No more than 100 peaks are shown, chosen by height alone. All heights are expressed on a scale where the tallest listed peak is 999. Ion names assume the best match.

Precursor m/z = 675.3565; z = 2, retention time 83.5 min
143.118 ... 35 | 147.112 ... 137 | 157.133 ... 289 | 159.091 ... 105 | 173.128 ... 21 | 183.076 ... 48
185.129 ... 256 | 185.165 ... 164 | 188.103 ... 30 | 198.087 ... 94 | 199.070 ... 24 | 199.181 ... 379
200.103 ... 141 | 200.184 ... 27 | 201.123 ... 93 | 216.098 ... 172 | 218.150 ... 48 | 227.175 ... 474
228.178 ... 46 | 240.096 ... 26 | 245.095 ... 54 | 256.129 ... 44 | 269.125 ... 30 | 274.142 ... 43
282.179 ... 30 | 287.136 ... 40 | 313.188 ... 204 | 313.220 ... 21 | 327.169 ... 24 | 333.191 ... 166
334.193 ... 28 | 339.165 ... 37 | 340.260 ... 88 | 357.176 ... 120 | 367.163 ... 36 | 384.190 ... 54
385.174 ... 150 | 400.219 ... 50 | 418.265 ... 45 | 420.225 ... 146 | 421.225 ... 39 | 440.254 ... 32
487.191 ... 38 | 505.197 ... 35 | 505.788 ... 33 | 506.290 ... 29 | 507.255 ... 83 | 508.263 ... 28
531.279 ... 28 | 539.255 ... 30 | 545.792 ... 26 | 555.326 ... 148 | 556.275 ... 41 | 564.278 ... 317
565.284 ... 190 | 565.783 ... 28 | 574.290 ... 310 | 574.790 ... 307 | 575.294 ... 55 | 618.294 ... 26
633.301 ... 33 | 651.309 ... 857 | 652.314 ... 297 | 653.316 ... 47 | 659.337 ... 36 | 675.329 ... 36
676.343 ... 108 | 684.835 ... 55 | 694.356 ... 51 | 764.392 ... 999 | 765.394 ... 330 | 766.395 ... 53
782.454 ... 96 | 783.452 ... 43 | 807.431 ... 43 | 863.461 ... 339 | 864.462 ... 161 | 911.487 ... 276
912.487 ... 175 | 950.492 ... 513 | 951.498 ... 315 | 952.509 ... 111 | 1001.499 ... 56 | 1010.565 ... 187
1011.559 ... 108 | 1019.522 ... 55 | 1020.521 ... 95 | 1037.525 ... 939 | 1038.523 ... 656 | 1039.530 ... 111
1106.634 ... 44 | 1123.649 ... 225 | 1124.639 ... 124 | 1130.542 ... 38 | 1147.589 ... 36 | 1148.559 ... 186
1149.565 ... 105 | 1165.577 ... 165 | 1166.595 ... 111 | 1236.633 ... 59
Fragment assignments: y1 = 147.112, y2 = 333.191, y3 = 420.225, y4 = 507.255, y5 = 564.278, y6 = 651.309, y7 = 764.392, y8 = 863.461, y9 = 950.492, y10 = 1037.525, y11 = 1165.577, y12 = 1236.633, b2 = 185.129, b3 = 313.188, b4 = 400.219, y6-H2O = 633.301, y10-H2O = 1019.522, y11-NH3 = 1148.559, y11-H2O^2 = 574.290, a2 = 157.133, int(LS-CO) = 173.128, int(QS-CO) = 188.103, int(QS-H2O) = 198.087, int(AQ) = 200.103, int(LS) = 201.123, int(QS) = 216.098, int(SSV-H2O) = 256.129, int(AQS-H2O) = 269.125, int(SSV) = 274.142, int(AQS) = 287.136, immonium W = 159.091, y2 13C = 334.193, y3 13C = 421.225, y5 13C = 565.284, y11-H2O^2 13C = 574.790, y11-H2O^2 13C2 = 575.294, y6 13C = 652.314, y6 13C2 = 653.316, y7 13C = 765.394, y7 13C2 = 766.395, y8 13C = 864.462, y9 13C = 951.498, y9 13C2 = 952.509, y10 13C = 1038.523, y10 13C2 = 1039.530, y11-NH3 13C = 1149.565
Match: LAQSSVLSGSSWK
Match confidence: very high, 99%
Close rivals: none found
PTMs: none
Precursor mass error: -0.2 ppm
Intensity explained: 69%
Bonds covered: 12 of 12
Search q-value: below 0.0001

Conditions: Protein cleavage by trypsin. Method used for fragmentation: HCD.